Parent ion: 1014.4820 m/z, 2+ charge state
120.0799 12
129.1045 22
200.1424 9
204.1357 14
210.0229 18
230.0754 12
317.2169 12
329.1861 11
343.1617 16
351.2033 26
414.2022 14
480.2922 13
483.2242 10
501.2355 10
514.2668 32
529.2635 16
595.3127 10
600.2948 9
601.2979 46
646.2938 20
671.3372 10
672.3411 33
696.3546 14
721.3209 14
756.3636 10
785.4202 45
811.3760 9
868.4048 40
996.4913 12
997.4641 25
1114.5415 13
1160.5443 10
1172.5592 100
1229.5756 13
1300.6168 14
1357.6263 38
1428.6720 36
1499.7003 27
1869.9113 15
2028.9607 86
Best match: AKEAEAAGADFVGDTDYIGK (confident)
Mods: none
Explained intensity: 37%
Bond coverage: 14 of 19
Precursor neutral mass: 2026.949 Da
Order not fixed by the main ion series: A1-K2, A4-E5, F11-V12, D16-Y17, G19-K20
Peak annotations: 204.1357 y2, 317.2169 y3, 595.3127 y5, 696.3546 y6, 811.3760 y7, 868.4048 y8, 1114.5415 y10, 1229.5756 y11, 1300.6168 y12, 1357.6263 y13, 1428.6720 y14, 1499.7003 y15, 200.1424 b2, 329.1861 b3, 529.2635 b5, 600.2948 b6, 671.3372 b7, 1160.5443 b12, 343.1617 internal-AEAA, 120.0799 immonium F

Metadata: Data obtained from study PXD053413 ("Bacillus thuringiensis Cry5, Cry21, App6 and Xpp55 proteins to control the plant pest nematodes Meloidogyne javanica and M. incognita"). Organism of origin: Bacillus thuringiensis. The study tested the toxicity of Bacillus thuringiensis crystal proteins (Cry5, Cry21, App6, Xpp55) against the root-knot nematodes Meloidogyne javanica and M. incognita, in vitro and in planta with wild Bt strains. A single proteomic run was acquired, probably to identify the crystal proteins of a Bt strain. The proteins underwent trypsin digestion. Acquisition was done on TripleTOF 6600.